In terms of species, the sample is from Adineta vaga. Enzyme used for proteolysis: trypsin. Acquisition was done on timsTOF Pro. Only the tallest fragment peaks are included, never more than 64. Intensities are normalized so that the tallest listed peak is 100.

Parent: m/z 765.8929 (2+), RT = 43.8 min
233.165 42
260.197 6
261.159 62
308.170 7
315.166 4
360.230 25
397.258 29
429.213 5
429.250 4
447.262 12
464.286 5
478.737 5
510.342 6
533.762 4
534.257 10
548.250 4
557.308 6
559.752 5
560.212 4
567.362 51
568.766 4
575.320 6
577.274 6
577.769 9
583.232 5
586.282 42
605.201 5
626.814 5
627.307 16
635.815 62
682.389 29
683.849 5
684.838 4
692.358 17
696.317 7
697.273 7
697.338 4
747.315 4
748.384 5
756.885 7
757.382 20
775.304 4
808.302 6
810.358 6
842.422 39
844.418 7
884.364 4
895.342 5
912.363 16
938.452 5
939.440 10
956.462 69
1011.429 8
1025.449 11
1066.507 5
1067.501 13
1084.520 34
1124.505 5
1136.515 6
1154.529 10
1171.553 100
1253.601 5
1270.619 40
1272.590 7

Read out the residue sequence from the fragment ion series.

The precursor is at m/z 765.8929, its charge is 2+, and its neutral mass is 1529.771 Da.

In the y series, reading runs from the C-terminus and begins at water plus a proton (19.018):
y2 260.197: +241.179 = a gap that could be K + L/I
y3 397.258: +137.061 = H
y4 510.342: +113.084 = L/I
y5 567.362: +57.020 = G
y6 682.389: +115.027 = D
y7 842.422: +160.033 = C(+57.02)
y8 956.462: +114.040 = N
y9 1084.520: +128.058 = Q
y10 1171.553: +87.033 = S
y11 1270.619: +99.066 = V
Step from the last y ion to MH+: 260.16 = a gap that could be F + L/I

b ions read from the N-terminal end; the starting point is a proton (1.007):
b2 261.159: +260.152 = a gap that could be F + L/I
b3 360.230: +99.071 = V
b4 447.262: +87.032 = S
b5 575.320: +128.058 = Q

Reading, N- to C-terminus: [260.152 Da]VSQNC[Carbamidomethyl]DGLH[241.179 Da] (unresolved stretches are given as masses). Leu and Ile weigh the same, so both are written L.

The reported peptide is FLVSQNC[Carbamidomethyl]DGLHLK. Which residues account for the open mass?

The gap of 260.152 is FL, calculated 260.152.
The gap of 241.179 is LK, calculated 241.179.
Calculated mass 1529.766 Da; observed 1529.771 Da.

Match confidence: very high
Explained peaks:
260.197  y2
397.258  y3
510.342  y4
567.362  y5
682.389  y6
842.422  y7
956.462  y8
478.737  y8^2+
1084.520  y9
1171.553  y10
586.282  y10^2+
1270.619  y11
635.815  y11^2+
692.358  y12^2+
261.159  b2
360.230  b3
447.262  b4
575.320  b5
938.452  y8-H2O
939.440  y8-NH3
1066.507  y9-H2O
1067.501  y9-NH3
533.762  y9-H2O^2+
534.257  y9-NH3^2+
1154.529  y10-NH3
577.274  y10-H2O^2+
577.769  y10-NH3^2+
1253.601  y11-NH3
626.814  y11-H2O^2+
627.307  y11-NH3^2+
683.849  y12-NH3^2+
429.250  b4-H2O
557.308  b5-H2O
233.165  a2
756.885  precursor-H2O^2+
757.382  precursor-NH3^2+
308.170  int GLH
315.166  int VSQ
429.213  int VSQN